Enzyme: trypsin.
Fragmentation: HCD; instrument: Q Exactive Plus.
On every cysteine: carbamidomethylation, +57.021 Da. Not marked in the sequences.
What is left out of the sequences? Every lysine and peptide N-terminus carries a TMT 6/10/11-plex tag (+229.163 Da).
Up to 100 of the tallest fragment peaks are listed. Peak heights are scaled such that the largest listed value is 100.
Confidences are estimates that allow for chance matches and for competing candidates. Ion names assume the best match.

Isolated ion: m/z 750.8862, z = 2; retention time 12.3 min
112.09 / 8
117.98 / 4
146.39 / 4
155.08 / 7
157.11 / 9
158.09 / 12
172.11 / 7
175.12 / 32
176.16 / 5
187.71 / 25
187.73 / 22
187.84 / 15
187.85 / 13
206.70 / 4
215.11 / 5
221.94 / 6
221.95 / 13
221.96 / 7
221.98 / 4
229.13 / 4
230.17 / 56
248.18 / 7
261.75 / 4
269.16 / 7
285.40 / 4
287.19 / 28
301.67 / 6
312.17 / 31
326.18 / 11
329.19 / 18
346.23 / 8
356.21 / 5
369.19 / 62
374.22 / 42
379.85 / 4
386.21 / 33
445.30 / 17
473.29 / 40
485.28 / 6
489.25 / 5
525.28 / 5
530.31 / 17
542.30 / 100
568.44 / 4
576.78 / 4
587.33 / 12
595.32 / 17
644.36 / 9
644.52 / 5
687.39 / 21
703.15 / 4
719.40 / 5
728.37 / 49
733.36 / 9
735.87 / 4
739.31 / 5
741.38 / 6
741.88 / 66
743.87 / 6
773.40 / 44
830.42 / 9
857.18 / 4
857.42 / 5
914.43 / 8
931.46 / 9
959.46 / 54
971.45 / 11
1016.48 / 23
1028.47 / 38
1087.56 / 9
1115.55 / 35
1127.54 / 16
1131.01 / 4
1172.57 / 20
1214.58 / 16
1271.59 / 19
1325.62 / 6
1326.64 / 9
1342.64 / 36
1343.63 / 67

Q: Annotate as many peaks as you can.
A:
  175.12 y(1) +R
  329.19 y(3) +PG
  386.21 y(4) +G
  485.28 y(5) +V
  542.30 y(6) +G
  728.37 y(8) +GE
  857.42 y(9) +E
  914.43 y(10) +G
  971.45 y(11) +G
  1028.47 y(12) +G
  1127.54 y(13) +V
  1214.58 y(14) +S
  287.19 b(1) +G
  374.22 b(2) +S
  473.29 b(3) +V
  530.31 b(4) +G
  587.33 b(5) +G
  644.36 b(6) +G
  773.40 b(7) +E
  830.42 b(8) +G
  959.46 b(9) +E
  1016.48 b(10) +G
  1115.55 b(11) +V
  1172.57 b(12) +G
  1326.64 b(14) +PG
  157.11 y(1)-H2O
  158.09 y(1)-NH3
  215.11 y(2)-NH3
  312.17 y(3)-NH3
  369.19 y(4)-NH3
  525.28 y(6)-NH3
  356.21 b(2)-H2O
  346.23 a(2)
  445.30 a(3)
  931.46 a(9)
  1087.56 a(11)
  741.88 prec-H2O++
  155.08 int GP
  112.09 Imm-R-NH3
  230.17 intact tag

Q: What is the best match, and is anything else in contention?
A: GSVGGGEGEGVGPGR (very strong, 99%)

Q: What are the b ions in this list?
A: b1, b2, b3, b4, b5, b6, b7, b8, b9, b10, b11, b12 and b14.

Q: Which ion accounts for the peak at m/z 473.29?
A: m/z 473.29 is identified as b(3), representing the first 3 residues (GSV), charge 1+.